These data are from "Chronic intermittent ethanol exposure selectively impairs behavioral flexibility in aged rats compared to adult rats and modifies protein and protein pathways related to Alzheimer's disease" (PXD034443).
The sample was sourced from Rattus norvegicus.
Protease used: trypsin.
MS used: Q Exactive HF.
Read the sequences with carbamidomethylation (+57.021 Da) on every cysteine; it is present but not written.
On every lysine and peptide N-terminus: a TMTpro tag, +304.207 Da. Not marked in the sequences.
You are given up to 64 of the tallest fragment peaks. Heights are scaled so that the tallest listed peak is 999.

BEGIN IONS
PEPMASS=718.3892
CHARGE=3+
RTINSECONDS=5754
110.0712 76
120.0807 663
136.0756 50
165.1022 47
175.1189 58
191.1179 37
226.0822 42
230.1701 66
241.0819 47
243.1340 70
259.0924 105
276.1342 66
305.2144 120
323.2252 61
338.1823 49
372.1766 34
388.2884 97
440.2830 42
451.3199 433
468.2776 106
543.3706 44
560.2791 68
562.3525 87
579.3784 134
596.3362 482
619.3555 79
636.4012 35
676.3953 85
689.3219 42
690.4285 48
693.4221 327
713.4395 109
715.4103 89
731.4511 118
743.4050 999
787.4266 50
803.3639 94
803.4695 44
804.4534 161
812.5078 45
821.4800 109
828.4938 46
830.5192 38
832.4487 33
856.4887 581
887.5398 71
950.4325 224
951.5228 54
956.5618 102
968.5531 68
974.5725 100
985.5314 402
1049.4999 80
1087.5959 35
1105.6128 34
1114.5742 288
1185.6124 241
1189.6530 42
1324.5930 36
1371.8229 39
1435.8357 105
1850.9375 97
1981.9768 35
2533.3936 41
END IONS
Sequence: YQFLEEAFQNQK (prob. 0.80); alternatively YQFIEEAFQNQK (prob. 0.15)
The I/L forms fit the peaks equally well.
Ions assigned (first sequence):
Imm-F 120.0807
Imm-Y 136.0756
EE-H2O internal 241.0819
LE internal 243.1340
EE internal 259.0924
QF internal 276.1342
tag ion 305.2144
LEE internal 372.1766
a1 440.2830
y1 451.3199
b1 468.2776
y2-NH3 562.3525
y2 579.3784
b2 596.3362
y3-NH3 676.3953
y3 693.4221
a3 715.4103
b3 743.4050
y4-H2O 803.4695
y4-NH3 804.4534
y4 821.4800
a4 828.4938
b4 856.4887
y5-NH3 951.5228
y5 968.5531
b5 985.5314
b6 1114.5742
b7 1185.6124